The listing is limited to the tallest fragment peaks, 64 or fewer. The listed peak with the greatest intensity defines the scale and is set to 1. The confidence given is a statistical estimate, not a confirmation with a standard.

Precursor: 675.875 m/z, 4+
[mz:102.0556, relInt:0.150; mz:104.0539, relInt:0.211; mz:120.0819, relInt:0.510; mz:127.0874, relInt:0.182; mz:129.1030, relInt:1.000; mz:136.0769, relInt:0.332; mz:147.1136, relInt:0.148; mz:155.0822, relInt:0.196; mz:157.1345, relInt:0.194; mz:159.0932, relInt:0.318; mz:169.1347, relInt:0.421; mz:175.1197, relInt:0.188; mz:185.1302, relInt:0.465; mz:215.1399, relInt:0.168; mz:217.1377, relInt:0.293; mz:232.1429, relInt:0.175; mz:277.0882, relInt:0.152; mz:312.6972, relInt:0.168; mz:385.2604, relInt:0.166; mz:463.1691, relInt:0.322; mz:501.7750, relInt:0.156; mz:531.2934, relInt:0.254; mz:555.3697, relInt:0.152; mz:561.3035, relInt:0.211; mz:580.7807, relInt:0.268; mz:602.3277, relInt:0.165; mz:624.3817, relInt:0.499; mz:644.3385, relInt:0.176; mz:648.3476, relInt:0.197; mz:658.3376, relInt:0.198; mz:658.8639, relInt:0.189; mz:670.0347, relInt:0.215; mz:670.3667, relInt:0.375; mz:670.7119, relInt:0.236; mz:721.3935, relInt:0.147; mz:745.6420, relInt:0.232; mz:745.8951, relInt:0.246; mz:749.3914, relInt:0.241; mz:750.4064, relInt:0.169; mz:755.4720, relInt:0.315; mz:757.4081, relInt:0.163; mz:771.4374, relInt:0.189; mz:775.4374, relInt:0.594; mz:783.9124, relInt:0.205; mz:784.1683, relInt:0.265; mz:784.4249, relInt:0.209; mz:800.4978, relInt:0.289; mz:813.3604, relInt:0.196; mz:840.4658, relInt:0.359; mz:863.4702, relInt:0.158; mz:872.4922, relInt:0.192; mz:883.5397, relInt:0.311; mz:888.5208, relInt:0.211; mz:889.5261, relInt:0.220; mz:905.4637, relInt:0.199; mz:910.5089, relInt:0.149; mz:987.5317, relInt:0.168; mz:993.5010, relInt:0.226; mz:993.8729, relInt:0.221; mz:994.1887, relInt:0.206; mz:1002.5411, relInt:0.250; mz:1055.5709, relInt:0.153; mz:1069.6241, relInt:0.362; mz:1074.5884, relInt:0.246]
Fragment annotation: {"102.0556": "E immonium", "120.0819": "F immonium", "175.1197": "y1", "501.7750": "y10(2+)", "531.2934": "y5", "602.3277": "y6", "749.3914": "y7", "784.4249": "b8-NH3", "1002.5411": "y10"}
Match: TKQGTIATDPVTLATSIPGVFAGGEIR
ID confidence: toss-up, 60%
Measured neutral mass: 2699.471 Da

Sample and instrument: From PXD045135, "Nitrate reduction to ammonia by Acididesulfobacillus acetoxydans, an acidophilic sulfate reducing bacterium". The sample was obtained from Acididesulfobacillus acetoxydans. Experimental condition: strain: DSM 29876; material: cells; medium: anoxic basal medium with glycerol and yeast extract; time: mid-exponential phase; treatment: sulfate as electron acceptor (20 mM sulfate). Peptides were generated by digestion with trypsin. Fragmentation was carried out by HCD, with Orbitrap Exploris 480 as the instrument.